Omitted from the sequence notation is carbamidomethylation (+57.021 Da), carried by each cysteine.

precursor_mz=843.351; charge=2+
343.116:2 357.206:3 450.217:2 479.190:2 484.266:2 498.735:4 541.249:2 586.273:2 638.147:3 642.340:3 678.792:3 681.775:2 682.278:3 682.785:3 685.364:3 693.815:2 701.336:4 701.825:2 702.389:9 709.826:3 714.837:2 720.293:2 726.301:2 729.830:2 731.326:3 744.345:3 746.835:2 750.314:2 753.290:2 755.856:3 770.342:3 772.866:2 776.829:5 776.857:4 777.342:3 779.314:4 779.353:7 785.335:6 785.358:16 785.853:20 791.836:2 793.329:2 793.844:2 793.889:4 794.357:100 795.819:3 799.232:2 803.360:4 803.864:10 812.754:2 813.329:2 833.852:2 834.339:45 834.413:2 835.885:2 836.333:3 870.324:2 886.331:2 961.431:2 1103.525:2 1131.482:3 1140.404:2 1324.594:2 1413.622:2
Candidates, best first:
* EGHGSSS[+79.9663]FDRELER	likely
* EGHGS[+79.9663]SSFDRELER	unlikely
* EGHGSS[+79.9663]SFDRELER	unlikely
Same sequence; the site is what is uncertain.
From protein: Pre-mRNA-splicing factor 38B (PRPF38B, Q5VTL8) | Residues: 284-297 | Organism: Homo sapiens | Precursor neutral mass: 1684.687 Da
Assignments (top candidate): 702.389 [y5] | 1131.482 [y8] | 681.775 [y11(2+)] | 750.314 [y12(2+)] | 1140.404 [b10] | 685.364 [y5-NH3] | 701.336 [y12-H3PO4(2+)] | 729.830 [y13-H3PO4(2+)] | 886.331 [b9-H3PO4] | 1413.622 [b13-H3PO4] | 794.357 [precursor-H3PO4(2+)] | 834.339 [precursor-H2O(2+)] | 682.278 [y11(2+) 13C] | 682.785 [y11(2+) 13C2]

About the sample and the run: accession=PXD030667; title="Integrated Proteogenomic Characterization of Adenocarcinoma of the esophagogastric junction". Species sampled: Homo sapiens. The digestion used trypsin. Instrument = autoflex.